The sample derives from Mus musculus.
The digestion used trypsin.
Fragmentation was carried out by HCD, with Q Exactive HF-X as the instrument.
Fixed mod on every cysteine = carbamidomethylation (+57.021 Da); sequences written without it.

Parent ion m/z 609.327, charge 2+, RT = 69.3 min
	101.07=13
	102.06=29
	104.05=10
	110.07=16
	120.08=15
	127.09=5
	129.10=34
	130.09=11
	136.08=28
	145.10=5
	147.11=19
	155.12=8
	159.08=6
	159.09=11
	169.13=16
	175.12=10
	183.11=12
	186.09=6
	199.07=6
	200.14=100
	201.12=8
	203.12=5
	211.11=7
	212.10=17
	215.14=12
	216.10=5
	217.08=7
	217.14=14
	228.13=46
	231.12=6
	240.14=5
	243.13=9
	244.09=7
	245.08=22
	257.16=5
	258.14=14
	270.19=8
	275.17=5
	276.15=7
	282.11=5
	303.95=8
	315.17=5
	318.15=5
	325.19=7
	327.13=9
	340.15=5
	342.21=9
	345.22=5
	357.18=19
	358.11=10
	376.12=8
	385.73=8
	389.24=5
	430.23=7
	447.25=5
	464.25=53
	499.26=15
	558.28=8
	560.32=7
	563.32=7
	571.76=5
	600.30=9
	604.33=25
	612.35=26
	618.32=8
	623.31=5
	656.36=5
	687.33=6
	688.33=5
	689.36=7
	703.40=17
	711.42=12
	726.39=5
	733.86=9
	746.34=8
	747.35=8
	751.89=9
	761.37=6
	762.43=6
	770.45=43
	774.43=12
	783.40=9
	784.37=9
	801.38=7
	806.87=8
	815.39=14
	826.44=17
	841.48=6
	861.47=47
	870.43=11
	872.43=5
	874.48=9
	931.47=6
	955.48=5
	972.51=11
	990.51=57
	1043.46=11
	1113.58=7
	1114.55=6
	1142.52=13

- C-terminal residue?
  K, that is, lysine.

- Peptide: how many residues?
  It contains 11 residues.

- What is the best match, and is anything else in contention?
  NLESAVSQIEK
Estimated confidence: very likely

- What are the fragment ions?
  Q immonium 101.07, E immonium 102.06, y1-H2O 129.10, y1-NH3 130.09, y1 147.11, a2 200.14, b2-NH3 211.11, b2 228.13, y2-H2O 258.14, y2 276.15, internal VSQ 315.17, b3-NH3 340.15, b3 357.18, y3 389.24, y5 604.33, y6 703.40, y7 774.43, y8 861.47, y9-H2O 972.51, y9 990.51

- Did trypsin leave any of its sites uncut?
  None.